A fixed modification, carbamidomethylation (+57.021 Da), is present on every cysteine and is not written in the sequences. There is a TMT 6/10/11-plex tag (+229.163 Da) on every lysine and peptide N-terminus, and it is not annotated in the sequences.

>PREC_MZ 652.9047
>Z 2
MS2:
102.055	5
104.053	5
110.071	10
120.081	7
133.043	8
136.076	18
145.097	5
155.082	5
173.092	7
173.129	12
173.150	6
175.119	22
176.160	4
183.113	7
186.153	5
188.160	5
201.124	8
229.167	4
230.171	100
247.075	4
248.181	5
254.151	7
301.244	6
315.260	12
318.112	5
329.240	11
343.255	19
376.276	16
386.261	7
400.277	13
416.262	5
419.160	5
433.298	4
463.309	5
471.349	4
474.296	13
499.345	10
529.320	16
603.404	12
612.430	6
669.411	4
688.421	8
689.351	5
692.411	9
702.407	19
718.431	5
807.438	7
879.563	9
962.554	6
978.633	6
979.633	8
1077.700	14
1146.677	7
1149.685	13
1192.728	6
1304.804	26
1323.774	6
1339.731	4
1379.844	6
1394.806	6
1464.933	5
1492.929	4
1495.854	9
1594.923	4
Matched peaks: 376.276 y1 +K, 603.404 y3 +LN, 718.431 y4 +D, 416.262 y5^2 +L, 962.554 y6 +M, 343.255 b1 +L, 474.296 b2 +M, 702.407 b4 +LD, 315.260 a1, 1304.804 precursor, 104.053 immonium M, 230.171 tag ion
Top hit: LMLDLNK (very high)
PTMs: only the fixed ones | Error: +0.7 ppm | Explained intensity: 38% | Backbone bonds with an ion: 5 of 6 | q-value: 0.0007 | Protein match: Trifunctional enzyme subunit beta, mitochondrial (HADHB, P55084) | Residues: 182-188 | Species: Homo sapiens | Neutral mass: 1303.795 Da

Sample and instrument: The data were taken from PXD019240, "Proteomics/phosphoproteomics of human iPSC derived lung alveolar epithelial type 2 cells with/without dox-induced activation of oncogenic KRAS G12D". Sample from Homo sapiens. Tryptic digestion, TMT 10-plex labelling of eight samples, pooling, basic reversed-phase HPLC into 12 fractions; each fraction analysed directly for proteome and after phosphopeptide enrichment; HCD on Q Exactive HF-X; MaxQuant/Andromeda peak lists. Proteolysis was carried out with trypsin. The mass spectrometer used for acquisition was Q Exactive HF-X. The peak lists were processed by MaxQuant, which moves fragments of known charge to their 1+ m/z.